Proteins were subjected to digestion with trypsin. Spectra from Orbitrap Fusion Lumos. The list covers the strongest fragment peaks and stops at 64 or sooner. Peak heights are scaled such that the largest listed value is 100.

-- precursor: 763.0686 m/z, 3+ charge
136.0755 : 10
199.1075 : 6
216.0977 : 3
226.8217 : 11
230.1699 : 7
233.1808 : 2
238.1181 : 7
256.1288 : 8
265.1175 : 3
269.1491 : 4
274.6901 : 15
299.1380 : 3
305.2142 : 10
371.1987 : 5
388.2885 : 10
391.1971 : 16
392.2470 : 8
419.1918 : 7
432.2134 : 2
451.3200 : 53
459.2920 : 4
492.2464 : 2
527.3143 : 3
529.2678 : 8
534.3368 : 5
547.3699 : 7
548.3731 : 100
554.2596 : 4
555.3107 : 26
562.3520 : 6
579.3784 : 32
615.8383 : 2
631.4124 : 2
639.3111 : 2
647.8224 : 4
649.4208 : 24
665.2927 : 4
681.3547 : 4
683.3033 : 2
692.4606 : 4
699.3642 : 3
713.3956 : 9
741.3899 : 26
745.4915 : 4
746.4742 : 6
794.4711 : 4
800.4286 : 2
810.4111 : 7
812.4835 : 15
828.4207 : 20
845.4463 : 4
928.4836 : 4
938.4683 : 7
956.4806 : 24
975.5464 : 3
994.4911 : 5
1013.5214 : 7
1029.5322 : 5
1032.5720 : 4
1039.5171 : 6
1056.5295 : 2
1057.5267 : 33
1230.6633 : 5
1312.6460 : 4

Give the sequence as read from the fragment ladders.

The precursor, m/z 763.0686 with charge state 3+, has neutral mass 2286.184 Da.

y series, C-terminal residue first, counted from water plus a proton (19.018):
y1 451.3200: +432.3022 = K(+304.21)
y2 548.3731: +97.0531 = P
y3 649.4208: +101.0477 = T
y4 812.4835: +163.0627 = Y
y5 975.5464: +163.0629 = Y
y6 1032.5720: +57.0256 = G
y8 1230.6633: +198.0913 = possibly P + T (order not shown)
Last y -> MH+ (whole peptide): 1056.53 = a gap, left open

From the N-terminus, the b series, with one proton (1.007) as its origin:
b1 392.2470: +391.2397 = S with the terminal +304.21
b2 555.3107: +163.0637 = Y
b3 741.3899: +186.0792 = W
b4 828.4207: +87.0308 = S
b5 956.4806: +128.0599 = Q
b6 1057.5267: +101.0461 = T
b? 1312.6460: +255.1193 = a gap, left open

These singly charged ions give only part of the sequence: [TMTpro]-SYWSQT[198.0913 Da]GYYTPK[TMTpro].

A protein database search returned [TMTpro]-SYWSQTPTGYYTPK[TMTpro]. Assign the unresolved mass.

- PT: calculated 198.100, observed 198.0913
Its calculated mass is 2286.182 Da, and the precursor gives 2286.184.

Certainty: firm, 99%
Peak identities: 548.3731 [y2], 451.3200 [y1], 1057.5267 [b6], 741.3899 [b3], 555.3107 [b2], 956.4806 [b5], 649.4208 [y3], 828.4207 [b4], 812.4835 [y4], 274.6901 [y2²⁺], 136.0755 [immonium Y], 305.2142 [cleaved tag], 713.3956 [a3], 256.1288 [int PTG], 392.2470 [b1], 238.1181 [int PTG-H2O], 938.4683 [b5-H2O], 419.1918 [int PTGY], 810.4111 [b4-H2O], 199.1075 [int TP], 1039.5171 [b6-H2O], 1029.5322 [a6], 1230.6633 [y8], 1032.5720 [y6], 928.4836 [a5], 794.4711 [y4-H2O], 1312.6460 [b9], 527.3143 [a2], 265.1175 [int YT], 975.5464 [y5], 216.0977 [int SQ], 631.4124 [y3-H2O], 683.3033 [int PTGYYT], 800.4286 [a4], 615.8383 [y8²⁺]